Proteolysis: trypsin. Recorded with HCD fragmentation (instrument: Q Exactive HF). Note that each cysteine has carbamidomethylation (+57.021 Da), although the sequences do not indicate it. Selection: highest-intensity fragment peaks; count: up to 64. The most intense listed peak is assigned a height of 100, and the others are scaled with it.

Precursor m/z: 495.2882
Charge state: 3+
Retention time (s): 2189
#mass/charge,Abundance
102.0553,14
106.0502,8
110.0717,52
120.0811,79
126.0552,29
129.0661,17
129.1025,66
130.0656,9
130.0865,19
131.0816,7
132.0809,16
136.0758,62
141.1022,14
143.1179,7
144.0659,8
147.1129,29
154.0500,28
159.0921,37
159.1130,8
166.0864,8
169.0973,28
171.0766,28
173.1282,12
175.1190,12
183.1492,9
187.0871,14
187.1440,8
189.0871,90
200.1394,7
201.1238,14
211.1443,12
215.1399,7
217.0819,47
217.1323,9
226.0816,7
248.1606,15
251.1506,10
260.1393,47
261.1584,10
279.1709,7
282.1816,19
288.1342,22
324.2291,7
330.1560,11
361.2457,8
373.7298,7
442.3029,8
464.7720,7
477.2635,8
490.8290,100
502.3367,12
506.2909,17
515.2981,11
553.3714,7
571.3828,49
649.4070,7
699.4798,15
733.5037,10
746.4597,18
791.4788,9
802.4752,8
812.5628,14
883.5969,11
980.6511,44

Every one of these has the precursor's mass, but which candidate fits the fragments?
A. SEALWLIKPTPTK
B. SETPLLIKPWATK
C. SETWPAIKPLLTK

Answer: C (SETWPAIKPLLTK). Series b and y, matched ions: 3 for A, 3 for B and 11 for C.

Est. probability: 99%
Fragment assignments: 147.1129 y1, 248.1606 y2, 361.2457 y3, 571.3828 y5, 699.4798 y6, 812.5628 y7, 883.5969 y8, 442.3029 y8^2+, 980.6511 y9, 490.8290 y9^2+, 217.0819 b2, 129.1025 y1-H2O, 130.0865 y1-NH3, 553.3714 y5-H2O, 189.0871 a2, 282.1816 int. PAI, 324.2291 int. PLL, 102.0553 immonium E, 159.0921 immonium W